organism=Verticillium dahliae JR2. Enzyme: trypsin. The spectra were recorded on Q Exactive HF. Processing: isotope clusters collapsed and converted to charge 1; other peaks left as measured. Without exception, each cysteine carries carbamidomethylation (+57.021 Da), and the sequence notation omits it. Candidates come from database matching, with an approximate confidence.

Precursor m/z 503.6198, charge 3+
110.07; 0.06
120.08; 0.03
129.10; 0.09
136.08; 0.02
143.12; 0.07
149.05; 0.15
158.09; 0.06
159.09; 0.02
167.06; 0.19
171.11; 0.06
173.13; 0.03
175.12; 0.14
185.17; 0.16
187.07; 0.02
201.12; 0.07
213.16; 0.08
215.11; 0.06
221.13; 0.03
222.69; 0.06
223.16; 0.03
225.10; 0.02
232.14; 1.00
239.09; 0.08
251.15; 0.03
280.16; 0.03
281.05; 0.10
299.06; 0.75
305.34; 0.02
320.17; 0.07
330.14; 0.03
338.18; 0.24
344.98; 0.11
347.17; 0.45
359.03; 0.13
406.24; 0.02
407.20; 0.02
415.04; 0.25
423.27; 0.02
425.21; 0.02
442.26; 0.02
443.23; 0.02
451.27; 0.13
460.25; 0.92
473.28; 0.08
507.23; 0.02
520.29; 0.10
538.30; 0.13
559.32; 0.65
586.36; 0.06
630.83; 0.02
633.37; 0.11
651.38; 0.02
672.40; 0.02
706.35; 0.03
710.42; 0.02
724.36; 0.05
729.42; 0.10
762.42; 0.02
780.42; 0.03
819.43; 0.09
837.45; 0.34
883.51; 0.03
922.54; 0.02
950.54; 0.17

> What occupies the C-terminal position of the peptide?
Arginine [R].

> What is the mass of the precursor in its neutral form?
1507.838 Da [(m/z − 1.00728) × 3].

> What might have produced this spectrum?
LSHISIEGLVLDGR, confident, 99%

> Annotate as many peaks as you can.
{"immonium H": 110.07, "internal GL-CO": 143.12, "y1-NH3": 158.09, "internal GL": 171.11, "a2": 173.13, "y1": 175.12, "internal LV-CO": 185.17, "internal EG": 187.07, "b2": 201.12, "internal LV": 213.16, "y2-NH3": 215.11, "internal HI-CO": 223.16, "internal SH": 225.10, "y2": 232.14, "internal HI": 251.15, "y5++": 280.16, "b3-H2O": 320.17, "y3-NH3": 330.14, "b3": 338.18, "y3": 347.17, "a4": 423.27, "y4-NH3": 443.23, "b4": 451.27, "y4": 460.25, "b5-H2O": 520.29, "b5": 538.30, "y5": 559.32, "b6-H2O": 633.37, "b6": 651.38, "y6": 672.40, "y7": 729.42, "b7-H2O": 762.42, "b7": 780.42, "b8-H2O": 819.43, "b8": 837.45, "a9": 922.54, "b9": 950.54}

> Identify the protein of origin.
Argininosuccinate synthase (BJF96_g8571, A0A2J8D106), residues 291 to 304.

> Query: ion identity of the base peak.
The identity of the m/z 232.14 peak is y2: the last 2 residues (GR), charge 1+.